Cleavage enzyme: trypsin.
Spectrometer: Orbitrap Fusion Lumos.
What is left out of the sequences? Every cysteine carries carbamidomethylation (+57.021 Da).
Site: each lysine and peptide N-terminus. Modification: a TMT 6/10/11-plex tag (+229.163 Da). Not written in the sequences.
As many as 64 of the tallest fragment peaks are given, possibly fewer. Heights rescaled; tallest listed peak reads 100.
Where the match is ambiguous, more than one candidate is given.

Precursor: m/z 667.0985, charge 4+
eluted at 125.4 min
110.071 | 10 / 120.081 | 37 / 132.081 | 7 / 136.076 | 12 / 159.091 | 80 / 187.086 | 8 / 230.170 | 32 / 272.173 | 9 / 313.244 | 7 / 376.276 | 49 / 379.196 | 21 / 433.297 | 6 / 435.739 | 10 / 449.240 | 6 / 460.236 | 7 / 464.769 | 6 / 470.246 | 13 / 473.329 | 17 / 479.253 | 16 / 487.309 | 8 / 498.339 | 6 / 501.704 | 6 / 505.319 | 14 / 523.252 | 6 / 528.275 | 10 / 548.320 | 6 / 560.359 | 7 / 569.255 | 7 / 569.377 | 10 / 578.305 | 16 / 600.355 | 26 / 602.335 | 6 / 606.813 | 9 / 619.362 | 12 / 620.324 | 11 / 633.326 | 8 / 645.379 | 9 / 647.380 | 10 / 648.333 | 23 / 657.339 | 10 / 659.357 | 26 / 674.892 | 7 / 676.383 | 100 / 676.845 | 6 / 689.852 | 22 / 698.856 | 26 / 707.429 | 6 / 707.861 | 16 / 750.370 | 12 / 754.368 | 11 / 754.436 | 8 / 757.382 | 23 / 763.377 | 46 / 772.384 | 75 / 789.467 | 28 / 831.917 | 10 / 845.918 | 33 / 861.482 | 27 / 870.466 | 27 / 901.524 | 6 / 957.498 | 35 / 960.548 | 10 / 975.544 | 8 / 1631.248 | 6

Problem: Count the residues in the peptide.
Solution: Residue count: 20.

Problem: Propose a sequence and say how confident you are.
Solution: EGFGHLSPTGTTEFWLGNEK, probability 99%

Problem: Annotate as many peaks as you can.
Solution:
* 676.383 = y4
* 159.091 = W immonium
* 772.384 = b13++
* 376.276 = y1
* 763.377 = b13-H2O++
* 120.081 = F immonium
* 957.498 = b7
* 845.918 = b14++
* 230.170 = cleaved tag
* 789.467 = y5
* 870.466 = b6
* 698.856 = b12-H2O++
* 659.357 = y4-NH3
* 757.382 = b5
* 648.333 = b11-H2O++
* 379.196 = b5++
* 578.305 = b9++
* 479.253 = b7++
* 707.861 = b12++
* 505.319 = y2
* 470.246 = b7-H2O++
* 619.362 = y3
* 620.324 = b4
* 435.739 = b6++
* 110.071 = H immonium
* 657.339 = b11++
* 606.813 = b10++
* 975.544 = y6
* 487.309 = y2-H2O
* 602.335 = y3-NH3

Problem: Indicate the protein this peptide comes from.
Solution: Fibrinogen C-terminal domain-containing protein (FGG, A0ABI7YZQ5), residues 250 to 269.

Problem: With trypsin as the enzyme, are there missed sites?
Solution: Zero missed sites.

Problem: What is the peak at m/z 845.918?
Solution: The ion at m/z 845.918 is b14++, corresponding to the first 14 residues (EGFGHLSPTGTTEF), charge 2+.